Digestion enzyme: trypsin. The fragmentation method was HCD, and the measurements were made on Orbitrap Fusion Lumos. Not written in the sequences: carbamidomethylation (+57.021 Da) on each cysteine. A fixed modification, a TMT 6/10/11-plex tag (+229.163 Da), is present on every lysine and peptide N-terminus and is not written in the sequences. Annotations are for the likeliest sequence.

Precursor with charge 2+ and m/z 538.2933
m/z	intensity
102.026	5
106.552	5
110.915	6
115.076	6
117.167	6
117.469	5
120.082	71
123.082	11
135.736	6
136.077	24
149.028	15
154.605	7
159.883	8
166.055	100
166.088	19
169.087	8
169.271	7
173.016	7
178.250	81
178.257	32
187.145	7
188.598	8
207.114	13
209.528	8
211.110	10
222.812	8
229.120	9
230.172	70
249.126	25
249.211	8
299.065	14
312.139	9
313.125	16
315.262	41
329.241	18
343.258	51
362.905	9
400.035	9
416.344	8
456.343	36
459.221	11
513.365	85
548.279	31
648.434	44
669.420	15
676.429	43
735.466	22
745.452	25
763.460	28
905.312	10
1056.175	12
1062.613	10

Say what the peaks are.
166.055	y1 +M(ox)
313.125	y2 +F
343.258	b1 +I
456.343	b2 +L
513.365	b3 +G
676.429	b4 +Y
763.460	b5 +S
249.126	y2-64
745.452	b5-18
315.262	a1
648.434	a4
735.466	a5
120.082	imm F
136.077	imm Y
230.172	cleaved tag

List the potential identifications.
ILGYSFM(ox)
Confidence: confident, 99%

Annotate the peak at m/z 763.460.
The peak at m/z 763.460 is the ion b5, which here means the first 5 residues (ILGYS), charge 1+.

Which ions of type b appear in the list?
b1, b2, b3, b4 and b5.

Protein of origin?
Global transcriptional regulator CodY (codY, B8FRG7), residues 49 to 55.

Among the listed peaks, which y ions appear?
y1 and y2.